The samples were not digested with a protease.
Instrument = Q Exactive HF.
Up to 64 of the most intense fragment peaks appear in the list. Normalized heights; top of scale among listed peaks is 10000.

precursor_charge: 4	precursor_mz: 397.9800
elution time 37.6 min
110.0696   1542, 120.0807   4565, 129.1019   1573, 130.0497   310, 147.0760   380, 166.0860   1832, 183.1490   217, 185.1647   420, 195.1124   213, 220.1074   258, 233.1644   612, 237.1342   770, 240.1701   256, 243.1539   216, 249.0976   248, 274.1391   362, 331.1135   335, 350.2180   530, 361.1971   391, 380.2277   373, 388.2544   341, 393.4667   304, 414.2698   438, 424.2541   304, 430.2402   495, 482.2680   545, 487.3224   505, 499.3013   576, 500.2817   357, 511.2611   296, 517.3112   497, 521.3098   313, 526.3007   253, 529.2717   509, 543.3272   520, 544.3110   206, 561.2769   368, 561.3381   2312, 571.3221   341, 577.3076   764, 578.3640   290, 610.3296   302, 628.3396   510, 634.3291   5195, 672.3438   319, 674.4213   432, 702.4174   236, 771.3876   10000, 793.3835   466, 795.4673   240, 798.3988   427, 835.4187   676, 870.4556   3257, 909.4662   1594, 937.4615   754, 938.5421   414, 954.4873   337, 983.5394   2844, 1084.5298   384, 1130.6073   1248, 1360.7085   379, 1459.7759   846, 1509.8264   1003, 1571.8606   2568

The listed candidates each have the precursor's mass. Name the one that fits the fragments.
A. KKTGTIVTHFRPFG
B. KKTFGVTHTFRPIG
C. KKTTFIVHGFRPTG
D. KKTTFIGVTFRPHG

C

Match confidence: near certain, 99%
Interpreted peaks:
- 110.0696: H immonium
- 120.0807: F immonium
- 129.1019: b2 2+
- 237.1342: VH internal
- 240.1701: b2-NH3
- 274.1391: y3
- 350.2180: IVH internal
- 361.1971: GFR internal
- 430.2402: y4
- 571.3221: b10-H2O 2+
- 577.3076: y5
- 634.3291: y6
- 702.4174: b6-NH3
- 771.3876: y7
- 870.4556: y8
- 938.5421: b8-NH3
- 983.5394: y9
- 1130.6073: y10